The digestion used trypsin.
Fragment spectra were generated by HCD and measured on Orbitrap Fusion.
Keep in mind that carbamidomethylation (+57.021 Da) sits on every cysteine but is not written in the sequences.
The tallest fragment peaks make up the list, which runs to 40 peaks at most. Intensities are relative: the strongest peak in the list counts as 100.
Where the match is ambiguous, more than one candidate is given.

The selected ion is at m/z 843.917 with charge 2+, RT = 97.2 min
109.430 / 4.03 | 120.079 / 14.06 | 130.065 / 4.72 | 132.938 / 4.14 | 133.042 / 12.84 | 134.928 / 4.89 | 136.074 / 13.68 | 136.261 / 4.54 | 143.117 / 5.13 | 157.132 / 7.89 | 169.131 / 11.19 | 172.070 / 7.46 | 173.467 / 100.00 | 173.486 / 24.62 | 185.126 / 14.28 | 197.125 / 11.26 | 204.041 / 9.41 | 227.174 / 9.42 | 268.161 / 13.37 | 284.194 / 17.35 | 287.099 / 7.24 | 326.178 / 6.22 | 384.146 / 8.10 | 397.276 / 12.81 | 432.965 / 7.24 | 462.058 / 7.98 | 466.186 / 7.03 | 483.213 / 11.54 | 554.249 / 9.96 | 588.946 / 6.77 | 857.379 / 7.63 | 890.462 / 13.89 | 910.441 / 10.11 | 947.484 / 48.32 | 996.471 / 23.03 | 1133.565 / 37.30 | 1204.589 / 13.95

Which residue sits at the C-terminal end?
It is arginine (R).

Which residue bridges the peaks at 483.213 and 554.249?
Spacing 71.036 -> alanine (A), residue mass 71.037.

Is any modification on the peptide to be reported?
Yes, modified as follows: carbamylation on the N-terminus.

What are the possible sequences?
[Carbamyl]-QDPVAWGPEFAAISR, 0.90

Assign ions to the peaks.
120.079 (imm F) | 172.070 (b1) | 268.161 (int(PVA)) | 287.099 (b2) | 384.146 (b3) | 466.186 (b4-NH3) | 483.213 (b4) | 554.249 (b5) | 890.462 (y8) | 947.484 (y9) | 1133.565 (y10) | 1204.589 (y11)

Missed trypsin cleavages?
Zero.

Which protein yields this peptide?
alpha-glucosidase (ROHU_027176, A0A498MAV4), residues 1550 to 1564 (not unique: other genes encoding it, 4).